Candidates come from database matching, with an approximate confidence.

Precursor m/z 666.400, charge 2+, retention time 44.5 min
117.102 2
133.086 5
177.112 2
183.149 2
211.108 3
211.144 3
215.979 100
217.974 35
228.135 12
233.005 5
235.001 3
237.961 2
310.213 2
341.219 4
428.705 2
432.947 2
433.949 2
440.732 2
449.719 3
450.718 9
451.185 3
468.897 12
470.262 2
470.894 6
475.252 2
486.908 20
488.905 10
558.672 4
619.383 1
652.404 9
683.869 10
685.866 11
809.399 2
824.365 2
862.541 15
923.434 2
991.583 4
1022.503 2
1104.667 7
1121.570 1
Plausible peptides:
1. VQLEPLPPLTPK (prob. 0.90)
PTMs: none | Chemical formula: C63H106N14O17 | Calculated monoisotopic mass: 1330.7860 Da | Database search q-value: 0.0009 | Protein's organism: Mus musculus | Residues the ladder does not order: V1-Q2, P5-L6, P7-K12
Peak assignments:
652.40: y6
862.54: y8
991.58: y9
1104.67: y10
228.14: b2
341.22: b3
470.26: b4
211.11: b2-NH3

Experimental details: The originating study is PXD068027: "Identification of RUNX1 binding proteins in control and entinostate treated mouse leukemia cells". Derived from Mus musculus. The sample: strain: CM+ leukemia cells (Cbfb+/56M, Mx1-Cre+), mixed C57BL/6;129S background; material: leukemia cells, nuclear lysate; health: acute myeloid leukemia; treatment: vehicle (DMSO); time: 24 h; extract: anti-RUNX1 immunoprecipitation. Cleaved with trypsin. Spectra from Orbitrap Fusion Lumos, fragmentation method HCD.